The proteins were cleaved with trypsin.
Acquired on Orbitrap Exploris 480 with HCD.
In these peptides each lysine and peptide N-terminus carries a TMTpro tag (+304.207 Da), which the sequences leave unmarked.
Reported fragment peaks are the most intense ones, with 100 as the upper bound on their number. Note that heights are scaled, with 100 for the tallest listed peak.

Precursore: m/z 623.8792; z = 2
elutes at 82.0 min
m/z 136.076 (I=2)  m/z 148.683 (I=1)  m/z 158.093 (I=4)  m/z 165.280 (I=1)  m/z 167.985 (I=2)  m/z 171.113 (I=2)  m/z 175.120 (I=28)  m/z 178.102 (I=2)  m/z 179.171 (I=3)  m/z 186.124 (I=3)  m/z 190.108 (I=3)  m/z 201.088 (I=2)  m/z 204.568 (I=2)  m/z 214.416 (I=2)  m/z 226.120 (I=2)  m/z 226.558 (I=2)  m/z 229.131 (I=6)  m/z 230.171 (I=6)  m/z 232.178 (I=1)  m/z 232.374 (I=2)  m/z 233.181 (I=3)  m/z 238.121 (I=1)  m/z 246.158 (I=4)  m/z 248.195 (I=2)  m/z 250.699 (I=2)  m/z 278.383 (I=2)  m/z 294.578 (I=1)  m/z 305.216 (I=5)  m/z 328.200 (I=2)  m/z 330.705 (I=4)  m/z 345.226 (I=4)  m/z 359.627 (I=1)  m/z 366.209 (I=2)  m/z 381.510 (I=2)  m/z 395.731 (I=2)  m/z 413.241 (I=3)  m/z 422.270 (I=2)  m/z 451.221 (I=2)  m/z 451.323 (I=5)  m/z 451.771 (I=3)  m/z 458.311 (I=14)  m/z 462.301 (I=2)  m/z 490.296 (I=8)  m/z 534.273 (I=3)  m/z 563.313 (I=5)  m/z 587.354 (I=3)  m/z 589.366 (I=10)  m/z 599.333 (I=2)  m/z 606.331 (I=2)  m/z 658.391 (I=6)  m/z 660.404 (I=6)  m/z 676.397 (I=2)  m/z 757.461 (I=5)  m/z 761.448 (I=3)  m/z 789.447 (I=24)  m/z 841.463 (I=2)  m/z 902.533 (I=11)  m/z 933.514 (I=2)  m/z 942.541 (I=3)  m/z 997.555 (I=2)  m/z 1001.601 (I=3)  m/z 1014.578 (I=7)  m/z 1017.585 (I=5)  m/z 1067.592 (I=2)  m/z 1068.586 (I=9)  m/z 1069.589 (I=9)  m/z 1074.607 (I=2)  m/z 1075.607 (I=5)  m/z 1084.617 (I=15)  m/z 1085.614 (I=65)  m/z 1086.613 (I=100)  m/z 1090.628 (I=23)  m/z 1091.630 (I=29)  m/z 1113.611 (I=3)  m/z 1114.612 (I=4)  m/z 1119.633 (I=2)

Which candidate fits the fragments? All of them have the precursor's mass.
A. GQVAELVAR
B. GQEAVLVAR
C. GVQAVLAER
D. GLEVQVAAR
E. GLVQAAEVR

GQVAELVAR, option A.

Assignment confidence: 0.99
Identified fragments: 158.09 (y1-NH3), 175.12 (y1), 229.13 (y2-NH3), 246.16 (y2), 305.22 (whole tag), 328.20 (y3-NH3), 345.23 (y3), 413.24 (internal-VAEL), 458.31 (y4), 462.30 (a2), 490.30 (b2), 587.35 (y5), 589.37 (b3), 658.39 (y6), 660.40 (b4), 757.46 (y7), 761.45 (a5), 789.45 (b5), 902.53 (b6), 1001.60 (b7)